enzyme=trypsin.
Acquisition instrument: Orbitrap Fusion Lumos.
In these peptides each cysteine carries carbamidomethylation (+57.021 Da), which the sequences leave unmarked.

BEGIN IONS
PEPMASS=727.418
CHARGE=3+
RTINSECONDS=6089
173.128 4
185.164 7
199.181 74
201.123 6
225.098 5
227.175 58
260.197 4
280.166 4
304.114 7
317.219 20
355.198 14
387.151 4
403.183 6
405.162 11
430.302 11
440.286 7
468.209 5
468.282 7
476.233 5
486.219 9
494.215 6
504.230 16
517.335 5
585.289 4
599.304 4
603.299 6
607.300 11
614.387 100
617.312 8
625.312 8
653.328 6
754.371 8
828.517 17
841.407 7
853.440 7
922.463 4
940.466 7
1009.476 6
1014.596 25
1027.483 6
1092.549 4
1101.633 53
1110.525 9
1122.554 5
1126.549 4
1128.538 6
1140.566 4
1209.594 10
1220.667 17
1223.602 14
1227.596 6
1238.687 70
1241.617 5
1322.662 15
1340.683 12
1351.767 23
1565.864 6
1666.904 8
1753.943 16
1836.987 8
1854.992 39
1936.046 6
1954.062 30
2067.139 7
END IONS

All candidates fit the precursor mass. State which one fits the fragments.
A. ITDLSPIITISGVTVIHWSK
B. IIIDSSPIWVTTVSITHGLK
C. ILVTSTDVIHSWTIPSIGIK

Answer C: ILVTSTDVIHSWTIPSIGIK. The counts of b and y ions that match are 1 for A, 5 for B and 17 for C.

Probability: 99%
Interpreted peaks: [(260.197, "y2"), (317.219, "y3"), (430.302, "y4"), (517.335, "y5"), (614.387, "y6"), (828.517, "y8"), (1014.596, "y9"), (1101.633, "y10"), (1238.687, "y11"), (1351.767, "y12"), (1565.864, "y14"), (1666.904, "y15"), (1753.943, "y16"), (1854.992, "y17"), (1954.062, "y18"), (2067.139, "y19"), (227.175, "b2"), (1220.667, "y11-H2O"), (1836.987, "y17-H2O"), (1936.046, "y18-H2O"), (199.181, "a2"), (173.128, "int. VT-CO"), (201.123, "int. VT"), (225.098, "int. HS"), (304.114, "int. STD"), (355.198, "int. PSIG"), (403.183, "int. STDV"), (405.162, "int. TSTD"), (468.282, "int. PSIGI")]